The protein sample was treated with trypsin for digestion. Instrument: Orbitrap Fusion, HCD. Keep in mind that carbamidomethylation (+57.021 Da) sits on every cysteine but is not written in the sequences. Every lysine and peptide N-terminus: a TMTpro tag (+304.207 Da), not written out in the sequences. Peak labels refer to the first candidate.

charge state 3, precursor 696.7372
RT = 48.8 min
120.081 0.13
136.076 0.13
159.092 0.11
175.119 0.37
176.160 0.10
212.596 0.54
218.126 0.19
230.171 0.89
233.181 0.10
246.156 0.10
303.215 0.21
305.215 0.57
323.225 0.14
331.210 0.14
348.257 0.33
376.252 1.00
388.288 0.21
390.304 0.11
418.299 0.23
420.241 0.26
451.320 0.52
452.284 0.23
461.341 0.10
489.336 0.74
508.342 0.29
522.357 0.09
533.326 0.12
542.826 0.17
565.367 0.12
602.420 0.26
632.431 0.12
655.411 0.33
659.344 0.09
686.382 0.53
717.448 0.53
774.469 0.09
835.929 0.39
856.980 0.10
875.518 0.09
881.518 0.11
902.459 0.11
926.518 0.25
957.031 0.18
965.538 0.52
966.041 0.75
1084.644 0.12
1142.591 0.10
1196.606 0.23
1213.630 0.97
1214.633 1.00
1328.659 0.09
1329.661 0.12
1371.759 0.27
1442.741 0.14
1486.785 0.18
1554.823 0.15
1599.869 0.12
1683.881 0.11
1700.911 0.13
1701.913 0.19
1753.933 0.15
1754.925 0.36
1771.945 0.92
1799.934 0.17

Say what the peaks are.
451.320 y1, 508.342 y2, 655.411 y3, 1084.644 y7, 542.826 y7(2+), 1371.759 y10, 686.382 y10(2+), 1486.785 y11, 1599.869 y12, 856.980 y13(2+), 376.252 b1, 489.336 b2, 602.420 b3, 717.448 b4, 774.469 b5, 875.518 b6, 881.518 y5-NH3, 348.257 a1, 461.341 a2, 120.081 imm. F, 305.215 tag ion

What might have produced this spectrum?
- AIIDGTESVSRFGK (0.99)

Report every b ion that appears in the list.
b1, b2, b3, b4, b5 and b6.